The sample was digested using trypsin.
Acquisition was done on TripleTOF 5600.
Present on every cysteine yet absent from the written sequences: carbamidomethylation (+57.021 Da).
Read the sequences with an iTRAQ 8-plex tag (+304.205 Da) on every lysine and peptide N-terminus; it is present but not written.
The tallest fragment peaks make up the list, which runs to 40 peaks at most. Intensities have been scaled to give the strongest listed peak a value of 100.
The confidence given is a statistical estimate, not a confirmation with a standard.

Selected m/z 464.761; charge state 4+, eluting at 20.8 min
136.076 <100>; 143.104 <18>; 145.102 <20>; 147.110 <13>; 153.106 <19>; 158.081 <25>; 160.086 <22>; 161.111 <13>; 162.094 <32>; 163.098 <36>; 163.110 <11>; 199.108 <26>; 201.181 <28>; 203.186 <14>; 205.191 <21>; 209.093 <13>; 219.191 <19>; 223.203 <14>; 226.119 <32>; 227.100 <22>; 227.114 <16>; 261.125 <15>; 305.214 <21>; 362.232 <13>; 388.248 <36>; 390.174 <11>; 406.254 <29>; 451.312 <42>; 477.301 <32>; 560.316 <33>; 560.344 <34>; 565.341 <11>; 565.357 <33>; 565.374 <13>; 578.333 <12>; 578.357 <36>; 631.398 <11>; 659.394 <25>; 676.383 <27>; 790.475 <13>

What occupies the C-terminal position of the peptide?
K = lysine.

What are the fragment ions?
451.312 y1+
565.357 y2+
790.475 y4+
406.254 b1+
477.301 b2+
578.333 b3+
676.383 y3-NH3+
560.344 b3-H2O+
659.394 b4-H2O+
136.076 Y immonium

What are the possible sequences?
TATVYPEPQNK (confidence 0.99)

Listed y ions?
y1, y2 and y4.

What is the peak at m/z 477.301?
The ion at m/z 477.301 is b2+, corresponding to the first 2 residues (TA), charge 1+.

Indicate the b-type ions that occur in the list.
b1, b2 and b3.

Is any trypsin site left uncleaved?
It has none.